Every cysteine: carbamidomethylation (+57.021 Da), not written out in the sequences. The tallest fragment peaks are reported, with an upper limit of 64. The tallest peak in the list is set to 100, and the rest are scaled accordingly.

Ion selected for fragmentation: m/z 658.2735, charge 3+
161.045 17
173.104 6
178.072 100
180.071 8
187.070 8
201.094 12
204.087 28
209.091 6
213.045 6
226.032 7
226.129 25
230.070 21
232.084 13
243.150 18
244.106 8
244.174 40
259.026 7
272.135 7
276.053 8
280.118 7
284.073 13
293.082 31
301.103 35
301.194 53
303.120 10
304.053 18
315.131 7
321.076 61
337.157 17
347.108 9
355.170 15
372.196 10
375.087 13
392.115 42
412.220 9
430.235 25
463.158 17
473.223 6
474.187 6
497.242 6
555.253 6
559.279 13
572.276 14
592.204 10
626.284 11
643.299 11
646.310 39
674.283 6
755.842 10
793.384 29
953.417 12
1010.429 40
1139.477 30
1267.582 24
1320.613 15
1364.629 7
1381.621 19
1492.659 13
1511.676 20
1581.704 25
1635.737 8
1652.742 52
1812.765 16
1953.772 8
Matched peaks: y2 +PK at 244.174 | y3 +G at 301.194 | y4 +E at 430.235 | y5 +E at 559.279 | y6 +S at 646.310 | y7 +F at 793.384 | y8 +C at 953.417 | y9 +G at 1010.429 | y10 +E at 1139.477 | y11 +K at 1267.582 | y12 +N at 1381.621 | y13^2+ +E at 755.842 | y14 +A at 1581.704 | y15 +A at 1652.742 | y16 +C at 1812.765 | b2 +CC at 321.076 | b3 +A at 392.115 | b4 +A at 463.158 | b5 +E at 592.204 | y4-H2O at 412.220 | y12-NH3 at 1364.629 | y13-H2O at 1492.659 | y15-NH3 at 1635.737 | a2 at 293.082 | internal EG at 187.070 | internal NK at 243.150 | internal CAA at 303.120 | internal AEN at 315.131 | internal EGC at 347.108 | internal ENK at 372.196
Proposed peptide: CCAAENKEGCFSEEGPK
Probability: 99%
Mods: only the fixed ones
Chemical formula: C78H121N23O31S3
Monoisotopic mass: 1971.7761 Da
Error: +11.4 ppm
From protein: Albumin (ALB, P49822)
Position in protein: 582-598

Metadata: The sample was taken from Canis lupus familiaris. Sample conditions: material: blood plasma (pooled within group); health: diabetes mellitus; time: day 0; method: nano-LC C18, positive mode, Q-TOF compact, label-free. Digested with trypsin.